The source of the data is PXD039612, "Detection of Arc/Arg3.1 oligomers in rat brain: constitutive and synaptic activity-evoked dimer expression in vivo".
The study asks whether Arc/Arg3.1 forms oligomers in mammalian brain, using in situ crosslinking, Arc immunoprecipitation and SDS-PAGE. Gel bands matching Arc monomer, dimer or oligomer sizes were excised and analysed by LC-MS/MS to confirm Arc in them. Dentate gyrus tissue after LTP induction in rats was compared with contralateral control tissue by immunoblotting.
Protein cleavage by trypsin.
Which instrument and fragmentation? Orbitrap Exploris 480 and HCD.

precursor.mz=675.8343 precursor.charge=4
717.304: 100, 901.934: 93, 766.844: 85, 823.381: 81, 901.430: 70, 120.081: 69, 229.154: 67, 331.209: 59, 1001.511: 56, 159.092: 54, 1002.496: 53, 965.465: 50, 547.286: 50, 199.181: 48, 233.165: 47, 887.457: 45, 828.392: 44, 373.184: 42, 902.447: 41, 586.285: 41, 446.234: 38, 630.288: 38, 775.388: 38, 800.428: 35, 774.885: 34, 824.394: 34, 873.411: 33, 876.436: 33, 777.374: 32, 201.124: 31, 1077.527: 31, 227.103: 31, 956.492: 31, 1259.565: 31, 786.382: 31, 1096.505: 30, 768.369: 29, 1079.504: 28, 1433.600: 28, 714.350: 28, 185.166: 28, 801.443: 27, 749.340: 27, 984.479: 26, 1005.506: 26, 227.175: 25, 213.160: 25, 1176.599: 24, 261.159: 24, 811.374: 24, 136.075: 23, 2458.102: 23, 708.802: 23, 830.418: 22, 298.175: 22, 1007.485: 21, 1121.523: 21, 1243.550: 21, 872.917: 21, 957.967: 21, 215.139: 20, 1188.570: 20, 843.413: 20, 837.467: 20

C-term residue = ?
K, lysine.

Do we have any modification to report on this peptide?
Yes, the peptide has propionamide on C13.

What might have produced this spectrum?
ILEDLDSLGVLVC[Propionamide]YMHNQNHSTK (prob. 90%)

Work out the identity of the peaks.
ion	m/z
imm Y	136.075
y3-H2O 2+	159.092
a2	199.181
b2	227.175
y5	586.285
y10 2+	630.288
y11-NH3 2+	708.802
y6	714.350
y11 2+	717.304
y12 2+	766.844
b7-H2O	768.369
b7	786.382
y7-NH3	811.374
y13 2+	823.381
y7	828.392
y14 2+	872.917
y14 2+ isotope	873.411
y15 2+	901.430
y15 2+ isotope	901.934
b9	956.492
y16 2+	957.967
y8	965.465
y9	1096.505
y10	1259.565
y11	1433.600